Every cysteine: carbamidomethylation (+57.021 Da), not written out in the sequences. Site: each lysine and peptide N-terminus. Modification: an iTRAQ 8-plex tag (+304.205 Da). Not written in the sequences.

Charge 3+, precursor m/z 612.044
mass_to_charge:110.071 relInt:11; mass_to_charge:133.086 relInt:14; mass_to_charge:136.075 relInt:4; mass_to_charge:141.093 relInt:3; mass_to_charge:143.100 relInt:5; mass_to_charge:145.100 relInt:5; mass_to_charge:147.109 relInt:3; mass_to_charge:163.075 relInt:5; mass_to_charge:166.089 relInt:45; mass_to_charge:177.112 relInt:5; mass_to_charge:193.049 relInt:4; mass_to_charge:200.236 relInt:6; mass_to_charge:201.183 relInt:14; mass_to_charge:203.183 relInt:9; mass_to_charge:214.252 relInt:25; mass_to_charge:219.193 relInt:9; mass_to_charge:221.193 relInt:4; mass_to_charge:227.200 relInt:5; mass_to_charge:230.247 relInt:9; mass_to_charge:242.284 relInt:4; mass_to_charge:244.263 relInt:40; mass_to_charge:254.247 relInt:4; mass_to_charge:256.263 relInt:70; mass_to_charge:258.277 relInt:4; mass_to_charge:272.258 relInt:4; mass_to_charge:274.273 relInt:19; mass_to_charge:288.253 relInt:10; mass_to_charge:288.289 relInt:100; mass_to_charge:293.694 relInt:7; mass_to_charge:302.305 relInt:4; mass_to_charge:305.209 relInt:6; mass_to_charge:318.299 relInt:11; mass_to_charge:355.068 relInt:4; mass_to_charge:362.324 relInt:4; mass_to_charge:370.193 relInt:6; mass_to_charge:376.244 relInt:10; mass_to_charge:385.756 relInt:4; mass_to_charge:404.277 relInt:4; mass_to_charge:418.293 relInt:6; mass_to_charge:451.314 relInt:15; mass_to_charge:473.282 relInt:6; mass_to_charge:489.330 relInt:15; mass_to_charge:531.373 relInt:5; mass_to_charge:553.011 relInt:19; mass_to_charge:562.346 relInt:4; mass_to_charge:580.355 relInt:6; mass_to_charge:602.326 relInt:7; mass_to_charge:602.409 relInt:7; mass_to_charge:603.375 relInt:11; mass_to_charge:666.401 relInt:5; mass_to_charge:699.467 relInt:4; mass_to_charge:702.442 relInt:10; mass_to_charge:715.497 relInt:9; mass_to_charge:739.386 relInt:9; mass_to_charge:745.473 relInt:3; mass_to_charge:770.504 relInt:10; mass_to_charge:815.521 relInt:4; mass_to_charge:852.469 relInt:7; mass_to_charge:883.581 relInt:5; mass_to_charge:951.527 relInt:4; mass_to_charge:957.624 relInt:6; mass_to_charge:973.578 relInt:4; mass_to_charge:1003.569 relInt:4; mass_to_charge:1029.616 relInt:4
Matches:
1. ALPLALVLHELGAGR [0.90]
PTMs: only the fixed ones
Formula: C77[13C]7H144N23[15N]O21
Calculated mass: 1833.1143 Da
Explained intensity: 14%
Protein: Thymidine phosphorylase (TYMP, P19971)
Residues: 394-408
Peak identities:
* 473.282 = y5
* 602.326 = y6
* 739.386 = y7
* 370.193 = y7++
* 852.469 = y8
* 951.527 = y9
* 376.244 = b1
* 489.330 = b2
* 699.467 = b4
* 770.504 = b5
* 883.581 = b6
* 110.071 = imm(H)
* 305.209 = cleaved tag

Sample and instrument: Sample source (organism): Homo sapiens. Conditions of this sample: material: uterosacral ligament connective tissue. Cleaved with trypsin. Recorded on Q Exactive.